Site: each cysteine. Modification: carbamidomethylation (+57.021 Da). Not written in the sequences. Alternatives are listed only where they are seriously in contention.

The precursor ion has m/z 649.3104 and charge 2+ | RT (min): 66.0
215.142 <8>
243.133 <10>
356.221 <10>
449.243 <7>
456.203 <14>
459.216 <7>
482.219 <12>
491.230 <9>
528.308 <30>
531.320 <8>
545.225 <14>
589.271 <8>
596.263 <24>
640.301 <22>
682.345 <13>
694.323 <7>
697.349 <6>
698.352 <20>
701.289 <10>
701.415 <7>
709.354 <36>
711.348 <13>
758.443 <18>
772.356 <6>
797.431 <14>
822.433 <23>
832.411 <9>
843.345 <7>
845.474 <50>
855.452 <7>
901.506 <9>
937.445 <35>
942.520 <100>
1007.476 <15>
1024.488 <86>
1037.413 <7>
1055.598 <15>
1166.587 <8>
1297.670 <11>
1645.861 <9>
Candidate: SWSDLLNGDYK [99%]
PTMs: none | Formula: C58H84N14O20 | Theoretical neutral mass: 1296.5986 Da | Order not fixed by the main ion series: S1-W2, G8-K11
Marked peaks: 482.22 (y4), 589.27 (b5), 596.26 (y5), 640.30 (prec-H2O^2), 709.35 (y6), 822.43 (y7), 937.45 (y8), 1007.48 (y9-NH3), 1024.49 (y9)

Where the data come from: Protease: trypsin. Data acquired on timsTOF Pro.